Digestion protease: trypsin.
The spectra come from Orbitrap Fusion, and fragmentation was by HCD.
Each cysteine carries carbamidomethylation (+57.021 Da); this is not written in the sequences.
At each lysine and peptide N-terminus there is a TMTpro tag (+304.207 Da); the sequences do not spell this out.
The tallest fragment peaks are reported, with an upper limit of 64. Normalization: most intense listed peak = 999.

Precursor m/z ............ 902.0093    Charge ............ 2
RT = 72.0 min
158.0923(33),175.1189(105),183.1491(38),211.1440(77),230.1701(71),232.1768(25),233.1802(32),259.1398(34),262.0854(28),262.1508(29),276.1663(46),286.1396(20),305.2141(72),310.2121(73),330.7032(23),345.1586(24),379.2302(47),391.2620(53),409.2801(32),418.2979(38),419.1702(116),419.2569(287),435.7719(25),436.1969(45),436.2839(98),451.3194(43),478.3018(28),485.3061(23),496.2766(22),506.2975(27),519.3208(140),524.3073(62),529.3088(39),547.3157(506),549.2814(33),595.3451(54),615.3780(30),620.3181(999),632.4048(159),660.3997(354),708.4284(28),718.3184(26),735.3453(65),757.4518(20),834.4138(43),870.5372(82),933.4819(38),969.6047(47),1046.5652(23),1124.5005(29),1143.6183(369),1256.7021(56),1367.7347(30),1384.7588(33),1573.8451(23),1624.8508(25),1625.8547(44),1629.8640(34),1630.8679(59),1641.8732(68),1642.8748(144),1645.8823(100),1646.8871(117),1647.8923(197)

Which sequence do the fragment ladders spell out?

Precursor m/z = 902.0093, charge = 2+, neutral mass = 1802.004 Da.

y series, read from the C-terminus, starting from water plus a proton (19.018):
y1 175.1189: +156.1011 = R
y2 276.1663: +101.0474 = T
y3 436.1969: +160.0306 = C(+57.02)
y4 549.2814: +113.0845 = L/I
y5 620.3181: +71.0367 = A
y6 735.3453: +115.0272 = D
y7 834.4138: +99.0685 = V
y8 933.4819: +99.0681 = V
y9 1046.5652: +113.0833 = L/I
y10 1143.6183: +97.0531 = P
y11 1256.7021: +113.0838 = L/I
y12 1384.7588: +128.0567 = Q
MH+ exceeds the last y ion by 418.25, corresponding to N with the terminal +304.21

Stepping through the b ions from the N-terminus, beginning from a proton (1.007):
b1 419.2569: +418.2496 = N with the terminal +304.21
b2 547.3157: +128.0588 = Q
b3 660.3997: +113.0840 = L/I
b4 757.4518: +97.0521 = P
b5 870.5372: +113.0854 = L/I
b6 969.6047: +99.0675 = V

Matched peptide: NQLPLVVDAICTR. Calculated mass: 1802.004 Da. The mass differences alone cannot distinguish L from I.

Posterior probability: 99%
Fragment assignments: y1-NH3+ (158.0923), y1+ (175.1189), int. LP-CO (183.1491), int. LP (211.1440), y2-NH3+ (259.1398), int. CT (262.0854), y2+ (276.1663), int. VDA (286.1396), intact tag (305.2141), int. PLV (310.2121), int. AIC (345.1586), a1+ (391.2620), int. PLVV (409.2801), y3-NH3+ (419.1702), b1+ (419.2569), y3+ (436.1969), a2+ (519.3208), int. PLVVD (524.3073), b2-H2O+ (529.3088), b2+ (547.3157), y4+ (549.2814), int. PLVVDA (595.3451), y5+ (620.3181), a3+ (632.4048), b3+ (660.3997), y6-NH3+ (718.3184), y6+ (735.3453), b4+ (757.4518), y7+ (834.4138), b5+ (870.5372), y8+ (933.4819), b6+ (969.6047), y9+ (1046.5652), y10+ (1143.6183), y11+ (1256.7021), y12-NH3+ (1367.7347), y12+ (1384.7588)